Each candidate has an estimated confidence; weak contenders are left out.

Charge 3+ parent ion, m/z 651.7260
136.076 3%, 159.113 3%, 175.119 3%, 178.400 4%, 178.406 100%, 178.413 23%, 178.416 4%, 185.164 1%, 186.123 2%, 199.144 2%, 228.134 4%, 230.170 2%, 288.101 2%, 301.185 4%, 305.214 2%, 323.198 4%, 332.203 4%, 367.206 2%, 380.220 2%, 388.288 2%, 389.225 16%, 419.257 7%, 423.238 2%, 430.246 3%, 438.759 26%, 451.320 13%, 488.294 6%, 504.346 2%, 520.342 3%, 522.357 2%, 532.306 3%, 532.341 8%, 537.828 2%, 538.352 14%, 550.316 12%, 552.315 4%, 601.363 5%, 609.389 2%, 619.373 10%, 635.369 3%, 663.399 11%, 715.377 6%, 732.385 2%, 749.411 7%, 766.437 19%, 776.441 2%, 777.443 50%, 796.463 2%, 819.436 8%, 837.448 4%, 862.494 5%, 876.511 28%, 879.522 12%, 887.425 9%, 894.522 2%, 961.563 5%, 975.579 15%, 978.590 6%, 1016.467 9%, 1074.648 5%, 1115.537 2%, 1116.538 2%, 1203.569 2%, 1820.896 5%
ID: [+304.2071]-GTSLNVVVLNNSK[+304.2071]
Est. probability: 0.99
Molecular formula: C73[13C]14H151N19[15N]4O26
Calculated monoisotopic mass: 1952.1552 Da
Precursor error: +0.5 ppm
Matched intensity: 40%
Source protein: Fucose-1-phosphate guanylyltransferase (FPGT, O14772)
Species: Homo sapiens
Precursor neutral mass: 1952.156 Da
Stretches of unproven order: T2-S3
Annotated peaks:
  451.320 y1
  538.352 y2
  766.437 y4
  879.522 y5
  978.590 y6
  796.463 y12 2+
  550.316 b3
  663.399 b4
  777.443 b5
  876.511 b6
  975.579 b7
  1074.648 b8
  520.342 y2-H2O
  635.369 y3-NH3
  749.411 y4-NH3
  862.494 y5-NH3
  961.563 y6-NH3
  532.306 b3-H2O
  305.214 tag ion

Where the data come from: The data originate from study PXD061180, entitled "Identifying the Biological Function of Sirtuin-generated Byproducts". The sample is from Homo sapiens. Sample details: strain: HCT116; material: cell lysate; extract: soluble fraction after 48-58 °C heat gradient; multiplexed treatments: water control, O-acetyl-ADP-ribose, ADP-ribose, nicotinamide, NAD, AMP (1 mM each). Proteolysis: trypsin. Instrument and fragmentation method: Orbitrap Fusion Lumos, HCD.